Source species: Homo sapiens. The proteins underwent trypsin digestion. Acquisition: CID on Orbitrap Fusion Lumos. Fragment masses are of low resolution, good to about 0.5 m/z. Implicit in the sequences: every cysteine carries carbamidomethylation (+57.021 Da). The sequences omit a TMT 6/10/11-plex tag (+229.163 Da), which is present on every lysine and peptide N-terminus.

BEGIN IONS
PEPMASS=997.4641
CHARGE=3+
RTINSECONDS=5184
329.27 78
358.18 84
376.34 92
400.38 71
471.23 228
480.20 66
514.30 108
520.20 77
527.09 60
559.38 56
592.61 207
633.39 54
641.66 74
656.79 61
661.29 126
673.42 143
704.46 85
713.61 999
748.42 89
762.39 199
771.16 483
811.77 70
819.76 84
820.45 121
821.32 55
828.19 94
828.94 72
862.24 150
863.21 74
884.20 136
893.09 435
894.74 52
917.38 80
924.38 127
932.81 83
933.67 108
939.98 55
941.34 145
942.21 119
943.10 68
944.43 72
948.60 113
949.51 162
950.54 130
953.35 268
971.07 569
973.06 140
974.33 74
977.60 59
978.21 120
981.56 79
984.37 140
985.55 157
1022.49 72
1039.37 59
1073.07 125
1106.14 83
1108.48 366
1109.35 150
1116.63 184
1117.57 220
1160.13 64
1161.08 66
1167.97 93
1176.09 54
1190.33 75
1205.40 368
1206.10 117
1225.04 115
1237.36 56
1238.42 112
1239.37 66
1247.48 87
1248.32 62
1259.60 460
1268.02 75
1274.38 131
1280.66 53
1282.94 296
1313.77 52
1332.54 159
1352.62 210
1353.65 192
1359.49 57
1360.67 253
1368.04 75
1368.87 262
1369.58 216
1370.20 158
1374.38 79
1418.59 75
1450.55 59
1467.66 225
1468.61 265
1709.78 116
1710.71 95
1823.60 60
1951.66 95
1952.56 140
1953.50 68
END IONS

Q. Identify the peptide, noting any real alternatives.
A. VANFSNMDEDDIELEPERNS(ph)K
How sure: 99%
Other candidates: none

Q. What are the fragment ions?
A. 329.27: b1, 358.18: y1-18 or y4-98^2, 376.34: y1, 400.38: b2, 514.30: b3, 520.20: y6^2, 559.38: y3-98, 592.61: y8-98^2, 633.39: a4, 656.79: y9-98^2, 661.29: b4, 713.61: y10-98^2, 748.42: b5, 762.39: y10^2, 771.16: y11-98^2, 819.76: y11^2, 893.09: y13-98^2, 924.38: y5-18, 1022.49: y6-17, 1039.37: y6, 1073.07: y16-98^2, 1108.48: b8, 1109.35: b8 13C, 1116.63: y17-98^2, 1167.97: b18^2, 1190.33: y18-98^2, 1225.04: b19^2, 1282.94: y20-98^2, 1352.62: b10, 1353.65: b10 13C, 1450.55: b11-17, 1467.66: b11, 1709.78: b13, 1710.71: b13 13C

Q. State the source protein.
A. Chromodomain-helicase-DNA-binding protein 1 (CHD1, O14646), residues 1021 to 1041.